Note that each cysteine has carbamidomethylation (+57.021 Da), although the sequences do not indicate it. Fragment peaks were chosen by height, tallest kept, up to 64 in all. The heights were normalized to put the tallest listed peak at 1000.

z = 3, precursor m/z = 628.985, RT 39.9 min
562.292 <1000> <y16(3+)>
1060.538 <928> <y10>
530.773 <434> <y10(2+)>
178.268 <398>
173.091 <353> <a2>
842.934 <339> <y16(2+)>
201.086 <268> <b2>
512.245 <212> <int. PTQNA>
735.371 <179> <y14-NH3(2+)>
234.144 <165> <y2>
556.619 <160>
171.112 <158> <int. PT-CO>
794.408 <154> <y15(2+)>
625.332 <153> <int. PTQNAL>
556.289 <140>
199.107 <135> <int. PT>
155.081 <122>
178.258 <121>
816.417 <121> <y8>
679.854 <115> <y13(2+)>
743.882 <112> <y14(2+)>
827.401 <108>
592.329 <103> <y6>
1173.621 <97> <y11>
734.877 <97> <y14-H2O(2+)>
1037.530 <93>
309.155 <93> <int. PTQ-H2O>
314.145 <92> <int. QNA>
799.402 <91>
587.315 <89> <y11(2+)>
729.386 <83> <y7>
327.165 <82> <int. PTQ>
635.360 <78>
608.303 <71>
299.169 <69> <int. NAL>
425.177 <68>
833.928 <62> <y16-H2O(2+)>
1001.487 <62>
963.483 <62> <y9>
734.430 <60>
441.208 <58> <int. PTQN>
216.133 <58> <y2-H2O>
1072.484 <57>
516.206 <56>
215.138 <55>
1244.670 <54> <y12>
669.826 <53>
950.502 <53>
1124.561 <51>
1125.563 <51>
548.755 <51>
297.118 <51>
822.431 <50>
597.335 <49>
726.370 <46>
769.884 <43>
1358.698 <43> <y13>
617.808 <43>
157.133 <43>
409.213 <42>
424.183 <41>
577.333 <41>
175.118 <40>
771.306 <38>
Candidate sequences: {"AEPTQNALPFSHSSAISK": "very strong, 99%"}
Mods: none
Elemental formula: C82H129N23O28
Matched intensity: 70%
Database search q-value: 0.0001
Protein: Homer protein homolog 1 (HOMER1, A0A2I3MSS7)
Position in protein: 164-181
Measured neutral mass: 1883.933 Da

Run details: The sample: organism: Papio (baboon). The protease here was trypsin. The measurements used Orbitrap Fusion Lumos as the mass spectrometer and HCD for fragmentation.